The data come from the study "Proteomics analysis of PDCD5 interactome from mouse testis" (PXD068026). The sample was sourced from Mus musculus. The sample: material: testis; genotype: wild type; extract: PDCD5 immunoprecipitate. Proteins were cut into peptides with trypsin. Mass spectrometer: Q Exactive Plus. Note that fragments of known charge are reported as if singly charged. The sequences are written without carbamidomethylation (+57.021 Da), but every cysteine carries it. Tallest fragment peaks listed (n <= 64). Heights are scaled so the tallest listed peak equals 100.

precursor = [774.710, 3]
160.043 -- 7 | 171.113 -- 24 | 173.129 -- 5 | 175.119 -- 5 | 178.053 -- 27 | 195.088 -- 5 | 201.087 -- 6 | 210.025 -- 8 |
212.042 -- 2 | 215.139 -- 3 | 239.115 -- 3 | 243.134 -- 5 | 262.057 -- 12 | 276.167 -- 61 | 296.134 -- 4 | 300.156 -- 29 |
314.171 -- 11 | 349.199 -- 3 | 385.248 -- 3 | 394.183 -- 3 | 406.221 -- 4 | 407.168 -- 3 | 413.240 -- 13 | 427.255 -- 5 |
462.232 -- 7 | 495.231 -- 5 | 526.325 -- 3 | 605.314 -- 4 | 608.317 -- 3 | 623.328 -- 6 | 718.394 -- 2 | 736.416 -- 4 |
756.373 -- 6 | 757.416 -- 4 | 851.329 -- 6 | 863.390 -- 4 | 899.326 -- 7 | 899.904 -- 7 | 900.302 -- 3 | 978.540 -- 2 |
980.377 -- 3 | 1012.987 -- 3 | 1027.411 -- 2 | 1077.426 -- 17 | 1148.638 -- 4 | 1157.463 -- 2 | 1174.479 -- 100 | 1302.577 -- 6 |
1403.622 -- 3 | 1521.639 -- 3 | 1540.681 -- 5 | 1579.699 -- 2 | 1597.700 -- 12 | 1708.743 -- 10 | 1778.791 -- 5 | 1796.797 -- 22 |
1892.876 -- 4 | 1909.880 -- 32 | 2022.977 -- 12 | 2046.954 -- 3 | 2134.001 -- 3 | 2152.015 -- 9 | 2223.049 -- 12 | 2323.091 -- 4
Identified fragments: 175.119 (y1 +R) | 276.167 (y2 +T) | 462.232 (y4 +AD) | 851.329 (y7 +CND) | 980.377 (y8 +E) | 1077.426 (y9 +P) | 1174.479 (y10 +P) | 1302.577 (y11 +K) | 1403.622 (y12 +T) | 1540.681 (y13 +H) | 1597.700 (y14 +G) | 863.390 (y15^2 +Q) | 1796.797 (y16 +A) | 1909.880 (y17 +L) | 2022.977 (y18 +L) | 2152.015 (y19 +E) | 2223.049 (y20 +A) | 171.113 (b2 +VA) | 300.156 (b3 +E) | 413.240 (b4 +L) | 526.325 (b5 +L) | 1148.638 (b11) | 2046.954 (b19) | 1157.463 (y10-NH3) | 1579.699 (y14-H2O) | 1708.743 (y15-NH3) | 1778.791 (y16-H2O) | 2134.001 (y19-H2O) | 385.248 (a4) | 195.088 (internal GH) | 201.087 (internal AE) | 215.139 (internal EL-CO) | 239.115 (internal HT) | 243.134 (internal EL) | 296.134 (internal GHT) | 314.171 (internal AEL) | 394.183 (internal AQGH) | 427.255 (internal AELL)
Candidate: VAELLAQGHTKPPECNDADTR
Match probability: 99%
Also possible: none in contention
Intensity explained: 77% | Bonds covered: 17 of 20 | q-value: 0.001 | Protein match: F-box/WD repeat-containing protein 5 (Fbxw5, Q9QXW2) | Species: Mus musculus | Precursor neutral mass: 2321.108 Da | Residues the ladder does not order: C15-D17, A18-D19